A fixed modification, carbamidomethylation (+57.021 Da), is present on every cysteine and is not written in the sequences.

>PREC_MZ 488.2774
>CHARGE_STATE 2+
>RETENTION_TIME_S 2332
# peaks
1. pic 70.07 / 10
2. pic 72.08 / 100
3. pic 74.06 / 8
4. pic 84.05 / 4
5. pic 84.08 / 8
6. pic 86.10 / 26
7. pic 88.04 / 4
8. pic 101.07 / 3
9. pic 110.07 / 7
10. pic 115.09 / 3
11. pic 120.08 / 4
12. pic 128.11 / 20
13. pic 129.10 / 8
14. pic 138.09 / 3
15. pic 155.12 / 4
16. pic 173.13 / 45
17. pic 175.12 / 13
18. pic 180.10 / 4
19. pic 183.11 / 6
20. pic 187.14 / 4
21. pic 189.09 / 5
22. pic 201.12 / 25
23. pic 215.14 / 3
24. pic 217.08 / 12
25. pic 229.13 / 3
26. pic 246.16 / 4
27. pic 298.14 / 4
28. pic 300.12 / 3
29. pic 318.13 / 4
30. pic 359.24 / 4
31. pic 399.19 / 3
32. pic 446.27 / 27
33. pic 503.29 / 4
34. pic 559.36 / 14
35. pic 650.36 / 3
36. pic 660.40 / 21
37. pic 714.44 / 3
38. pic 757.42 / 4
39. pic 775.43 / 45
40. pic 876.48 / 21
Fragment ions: immonium V (72.08), immonium T (74.06), immonium L/I (86.10), immonium D (88.04), a2 (173.13), y1 (175.12), b2-H2O (183.11), internal TL-CO (187.14), internal TD-CO (189.09), b2 (201.12), internal TL (215.14), internal TD (217.08), y2-NH3 (229.13), y2 (246.16), b3-H2O (298.14), internal TDT-H2O (300.12), internal TDT (318.13), y3 (359.24), b4-H2O (399.19), y4 (446.27), y5 (559.36), y6 (660.40), y7-H2O (757.42), y7 (775.43), y8 (876.48)
Match: VTDTLSLAR - 0.99
Elemental formula: C41H74N12O15
Theoretical neutral mass: 974.5397 Da
Precursor mass error: +0.6 ppm
Matched intensity: 82%
Backbone bonds with an ion: 8 of 8
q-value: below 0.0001
Neutral mass: 974.540 Da
Order taken from the database: none

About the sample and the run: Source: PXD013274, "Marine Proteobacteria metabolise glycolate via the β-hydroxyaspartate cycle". The sample is from Paracoccus denitrificans PD1222. Recorded for this sample: strain: PD1222; material: cells; time: mid-exponential phase; extract: SDS lysate, tryptic peptides (SP3). Enzyme used for proteolysis: trypsin. For these measurements the instrument was Q Exactive.